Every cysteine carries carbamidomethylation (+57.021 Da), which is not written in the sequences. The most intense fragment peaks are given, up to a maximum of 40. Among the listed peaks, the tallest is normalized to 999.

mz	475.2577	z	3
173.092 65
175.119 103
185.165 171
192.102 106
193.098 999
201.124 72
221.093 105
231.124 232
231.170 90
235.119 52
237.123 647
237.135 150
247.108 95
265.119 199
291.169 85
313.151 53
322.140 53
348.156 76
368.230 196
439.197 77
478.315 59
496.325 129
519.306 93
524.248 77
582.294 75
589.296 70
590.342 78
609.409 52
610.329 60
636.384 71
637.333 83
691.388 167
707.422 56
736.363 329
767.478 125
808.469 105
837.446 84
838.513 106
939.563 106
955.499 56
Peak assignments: 193.098 = a2 | 221.093 = b2 | 231.170 = y2 | 322.140 = b3 | 368.230 = y3 | 478.315 = y4-18 | 496.325 = y4 | 609.409 = y5 | 767.478 = y7 | 838.513 = y8 | 939.563 = y9
Likeliest peptide: GYTYTASAIKHVI (confidence 99%)
PTMs: none; Molecular formula: C66H102N16O19; Theoretical neutral mass: 1422.7507 Da; Matched intensity: 36%; Bond coverage: 9 of 12; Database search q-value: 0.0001; Order not fixed by the main ion series: G1-Y2, S7-A8, V12-I13

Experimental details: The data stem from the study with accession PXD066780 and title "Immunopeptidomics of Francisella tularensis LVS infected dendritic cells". The peptides were measured without protease digestion. Measured on Q Exactive.